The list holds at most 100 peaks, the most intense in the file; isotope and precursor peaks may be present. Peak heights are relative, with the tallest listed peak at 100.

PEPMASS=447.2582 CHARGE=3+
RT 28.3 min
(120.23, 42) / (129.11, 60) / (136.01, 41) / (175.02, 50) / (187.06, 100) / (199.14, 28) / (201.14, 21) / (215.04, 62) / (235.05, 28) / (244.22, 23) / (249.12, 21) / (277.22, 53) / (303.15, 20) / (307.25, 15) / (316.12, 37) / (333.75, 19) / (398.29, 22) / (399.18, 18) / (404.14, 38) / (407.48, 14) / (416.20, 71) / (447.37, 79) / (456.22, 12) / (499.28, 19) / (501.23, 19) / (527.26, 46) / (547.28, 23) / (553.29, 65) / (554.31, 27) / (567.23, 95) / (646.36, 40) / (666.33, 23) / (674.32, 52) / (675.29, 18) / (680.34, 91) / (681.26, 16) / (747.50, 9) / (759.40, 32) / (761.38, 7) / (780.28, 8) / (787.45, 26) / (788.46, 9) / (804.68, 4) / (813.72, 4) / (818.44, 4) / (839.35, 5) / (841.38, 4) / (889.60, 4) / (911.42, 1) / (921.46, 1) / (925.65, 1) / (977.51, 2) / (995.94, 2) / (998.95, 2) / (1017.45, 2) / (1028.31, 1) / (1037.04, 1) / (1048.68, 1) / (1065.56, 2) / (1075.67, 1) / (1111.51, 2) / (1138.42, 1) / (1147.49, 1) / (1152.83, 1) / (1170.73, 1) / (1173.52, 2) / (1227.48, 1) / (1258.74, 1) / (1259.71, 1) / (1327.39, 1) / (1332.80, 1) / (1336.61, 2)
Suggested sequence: AREVAFIHIQR (0.98)
Modified residues: none; Formula: C60H98N20O15; Theoretical neutral mass: 1338.7521 Da; Precursor error: +0.5 ppm; Matched intensity: 38%; Bonds covered: 7 of 10; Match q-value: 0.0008; Organism: Mus musculus; Precursor neutral mass: 1338.753 Da; Order not shown by the fragments: A1-V4
Interpreted peaks: Imm-F = 120.23 | y1 = 175.02 | y4(2+) = 277.22 | y2 = 303.15 | y5(2+) = 333.75 | y3-H2O or y6-H2O(2+) = 398.29 | y6(2+) = 407.48 | y3 = 416.20 | b4 = 456.22 | a5 = 499.28 | b5 = 527.26 | y4 = 553.29 | y4 13C = 554.31 | y5 = 666.33 | b6 = 674.32 | b6 13C = 675.29 | b7 = 787.45 | b7 13C = 788.46

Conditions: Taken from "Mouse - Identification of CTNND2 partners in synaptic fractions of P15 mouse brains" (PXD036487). The sample comes from Mus musculus. Sample conditions: strain: Swiss; material: brain synaptic membrane fraction; time: postnatal day 15. The proteins had been digested by trypsin. Acquisition details: instrument Orbitrap Fusion, fragmentation HCD. Low-resolution MS/MS; allow 0.5 m/z on fragment masses.